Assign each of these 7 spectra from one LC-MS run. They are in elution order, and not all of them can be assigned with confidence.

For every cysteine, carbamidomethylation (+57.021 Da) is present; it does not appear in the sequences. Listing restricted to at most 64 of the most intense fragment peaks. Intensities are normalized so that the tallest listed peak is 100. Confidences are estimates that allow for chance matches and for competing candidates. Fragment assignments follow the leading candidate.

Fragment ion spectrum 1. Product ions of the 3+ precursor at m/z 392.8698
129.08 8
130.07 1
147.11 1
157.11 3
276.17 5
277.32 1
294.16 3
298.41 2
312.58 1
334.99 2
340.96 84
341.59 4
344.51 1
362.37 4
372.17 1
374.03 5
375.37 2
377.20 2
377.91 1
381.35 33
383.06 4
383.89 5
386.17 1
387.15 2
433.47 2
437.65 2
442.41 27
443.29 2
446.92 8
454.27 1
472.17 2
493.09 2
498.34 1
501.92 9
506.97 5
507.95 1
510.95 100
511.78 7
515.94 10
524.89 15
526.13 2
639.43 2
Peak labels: 362.37 -> y6^2, 442.41 -> y7^2, 510.95 -> y8^2, 340.96 -> y8^3, 374.03 -> y9^3, 157.11 -> b2, 294.16 -> b3, 515.94 -> b9^2, 501.92 -> y8-H2O^2, 276.17 -> b3-H2O, 129.08 -> a2 or y1-H2O
Plausible peptides:
#1 GVHCGLRYSK - 99%
Theoretical neutral mass: 1175.5870 Da
Mass error: +0.5 ppm
Explained intensity: 69%
Observed mass: 1175.588 Da

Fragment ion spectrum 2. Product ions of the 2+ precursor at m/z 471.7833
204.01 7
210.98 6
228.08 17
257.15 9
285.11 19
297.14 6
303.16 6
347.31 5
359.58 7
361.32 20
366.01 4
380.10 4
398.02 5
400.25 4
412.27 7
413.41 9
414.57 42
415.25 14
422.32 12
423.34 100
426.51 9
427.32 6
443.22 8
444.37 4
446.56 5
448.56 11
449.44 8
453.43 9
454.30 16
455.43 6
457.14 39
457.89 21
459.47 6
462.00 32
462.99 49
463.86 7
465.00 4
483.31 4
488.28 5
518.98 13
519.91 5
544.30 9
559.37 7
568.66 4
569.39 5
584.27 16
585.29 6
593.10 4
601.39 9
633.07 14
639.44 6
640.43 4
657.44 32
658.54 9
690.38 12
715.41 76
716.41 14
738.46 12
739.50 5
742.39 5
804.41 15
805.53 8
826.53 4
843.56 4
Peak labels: 204.01 -> y2, 303.16 -> y3, 715.41 -> y7, 414.57 -> y8^2, 228.08 -> b2, 285.11 -> b3, 210.98 -> b2-NH3, 380.10 -> b4-H2O, 257.15 -> a3, 483.31 -> a5, 462.99 -> parent-H2O^2, 716.41 -> y7 iso1
Plausible peptides:
#1 NIGLLEVGK - 95%
Theoretical neutral mass: 941.5546 Da
Mass error: -2.7 ppm
Explained intensity: 30%
Observed mass: 941.552 Da

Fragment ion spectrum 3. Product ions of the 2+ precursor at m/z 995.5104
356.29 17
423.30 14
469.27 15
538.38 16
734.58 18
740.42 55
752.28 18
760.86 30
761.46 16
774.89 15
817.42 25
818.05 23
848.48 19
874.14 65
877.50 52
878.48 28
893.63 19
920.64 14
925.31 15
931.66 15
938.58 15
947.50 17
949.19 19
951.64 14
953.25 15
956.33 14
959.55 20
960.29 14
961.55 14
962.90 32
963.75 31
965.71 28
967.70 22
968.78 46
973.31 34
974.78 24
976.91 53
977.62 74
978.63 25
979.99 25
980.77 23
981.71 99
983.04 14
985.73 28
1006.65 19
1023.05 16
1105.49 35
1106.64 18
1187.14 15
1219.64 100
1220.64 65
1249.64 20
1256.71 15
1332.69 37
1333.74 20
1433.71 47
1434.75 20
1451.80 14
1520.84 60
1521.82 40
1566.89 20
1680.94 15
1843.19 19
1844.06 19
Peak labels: no ion series assigned
Plausible peptides: no peptide assigned
Observed mass: 1989.006 Da

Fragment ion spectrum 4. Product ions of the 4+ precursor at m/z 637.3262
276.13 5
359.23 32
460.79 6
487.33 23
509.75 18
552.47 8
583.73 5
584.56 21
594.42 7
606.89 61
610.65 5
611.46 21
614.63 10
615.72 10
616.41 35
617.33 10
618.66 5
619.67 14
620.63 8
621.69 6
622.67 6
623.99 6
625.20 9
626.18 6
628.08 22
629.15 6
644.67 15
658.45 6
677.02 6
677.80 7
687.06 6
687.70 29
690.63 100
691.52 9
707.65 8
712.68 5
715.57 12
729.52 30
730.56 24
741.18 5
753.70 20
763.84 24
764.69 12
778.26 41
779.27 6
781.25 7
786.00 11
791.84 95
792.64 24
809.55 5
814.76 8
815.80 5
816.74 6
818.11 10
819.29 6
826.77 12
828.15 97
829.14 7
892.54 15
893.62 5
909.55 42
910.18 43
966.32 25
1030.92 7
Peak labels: 359.23 -> y3, 487.33 -> y4, 616.41 -> y5, 729.52 -> y6, 892.54 -> y7, 611.46 -> b5, 763.84 -> b14^2, 509.75 -> b14^3, 828.15 -> b15^2, 552.47 -> b15^3, 909.55 -> b16^2, 606.89 -> b16^3, 966.32 -> b17^2, 644.67 -> b17^3, 687.70 -> b18^3, 594.42 -> b5-NH3, 584.56 -> b11^2 or y9^2, 690.63 -> y11^2 or b13^2, 617.33 -> y5 iso1, 893.62 -> y7 iso1
Plausible peptides:
#1 HFRGIAQQGGDVIFQYLEQPRS - 90%
Theoretical neutral mass: 2545.2826 Da
Mass error: -2.7 ppm
Explained intensity: 53%
Observed mass: 2545.276 Da

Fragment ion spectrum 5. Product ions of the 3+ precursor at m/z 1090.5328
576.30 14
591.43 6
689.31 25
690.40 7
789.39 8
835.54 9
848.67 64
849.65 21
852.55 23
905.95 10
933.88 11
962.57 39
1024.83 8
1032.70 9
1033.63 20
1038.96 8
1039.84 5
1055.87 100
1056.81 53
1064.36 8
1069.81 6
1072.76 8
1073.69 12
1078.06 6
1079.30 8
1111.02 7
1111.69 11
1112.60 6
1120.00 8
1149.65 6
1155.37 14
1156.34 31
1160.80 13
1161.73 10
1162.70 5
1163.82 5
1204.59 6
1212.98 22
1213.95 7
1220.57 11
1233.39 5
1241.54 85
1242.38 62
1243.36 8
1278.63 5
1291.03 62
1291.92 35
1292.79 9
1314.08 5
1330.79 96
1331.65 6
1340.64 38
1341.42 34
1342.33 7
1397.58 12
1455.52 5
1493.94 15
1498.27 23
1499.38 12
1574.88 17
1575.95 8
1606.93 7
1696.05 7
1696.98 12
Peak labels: 1220.57 -> y11, 848.67 -> y16^2, 933.88 -> y18^2, 1055.87 -> y20^2, 1155.37 -> y22^2, 1212.98 -> y23^2, 1241.54 -> y24^2, 1291.03 -> y25^2, 1340.64 -> y26^2, 591.43 -> b5, 789.39 -> b7, 1032.70 -> b10, 1160.80 -> b11, 1574.88 -> b15, 1161.73 -> b11 iso1, 1575.95 -> b15 iso1
Plausible peptides:
#1 FQSDIVVGDAQPFGIPSAYGGPHCGFFAVTK - 90%
Theoretical neutral mass: 3268.5652 Da
Mass error: +3.5 ppm
Explained intensity: 39%
Observed mass: 3268.577 Da

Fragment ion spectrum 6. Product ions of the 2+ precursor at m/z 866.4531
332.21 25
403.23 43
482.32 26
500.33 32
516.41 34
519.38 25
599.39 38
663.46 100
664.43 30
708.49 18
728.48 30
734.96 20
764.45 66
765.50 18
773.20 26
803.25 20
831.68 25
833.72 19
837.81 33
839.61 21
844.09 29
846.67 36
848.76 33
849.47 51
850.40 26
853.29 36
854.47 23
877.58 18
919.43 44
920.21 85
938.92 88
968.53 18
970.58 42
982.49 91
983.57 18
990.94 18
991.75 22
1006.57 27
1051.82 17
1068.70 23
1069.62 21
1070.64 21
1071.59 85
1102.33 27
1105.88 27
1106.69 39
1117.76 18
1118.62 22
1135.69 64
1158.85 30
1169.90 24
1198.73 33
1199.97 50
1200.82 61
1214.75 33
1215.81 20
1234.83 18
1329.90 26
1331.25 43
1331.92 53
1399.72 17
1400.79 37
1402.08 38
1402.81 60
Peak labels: no ion series assigned
Plausible peptides: not identified
Observed mass: 1730.892 Da

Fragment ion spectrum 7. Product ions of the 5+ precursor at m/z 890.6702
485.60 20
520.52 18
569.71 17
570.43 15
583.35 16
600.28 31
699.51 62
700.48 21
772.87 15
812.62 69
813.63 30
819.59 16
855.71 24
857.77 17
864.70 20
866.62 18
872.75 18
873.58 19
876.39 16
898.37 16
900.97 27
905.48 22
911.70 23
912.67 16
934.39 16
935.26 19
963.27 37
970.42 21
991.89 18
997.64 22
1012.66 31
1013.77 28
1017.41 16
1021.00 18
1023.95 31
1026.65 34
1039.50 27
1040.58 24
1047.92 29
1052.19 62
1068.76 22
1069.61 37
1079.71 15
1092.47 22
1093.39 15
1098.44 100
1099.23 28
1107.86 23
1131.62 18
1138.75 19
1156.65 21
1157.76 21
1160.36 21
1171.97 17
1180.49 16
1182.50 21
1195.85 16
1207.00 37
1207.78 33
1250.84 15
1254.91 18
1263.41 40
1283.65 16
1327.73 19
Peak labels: no ion series assigned
Plausible peptides: not identified
Observed mass: 4448.315 Da

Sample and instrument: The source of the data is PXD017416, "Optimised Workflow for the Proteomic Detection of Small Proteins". This sample is of Bacillus subtilis subsp. subtilis str. 168 origin. Proteolytic enzyme: trypsin. Tandem mass spectra were obtained by CID. Fragment tolerance: 0.5 m/z.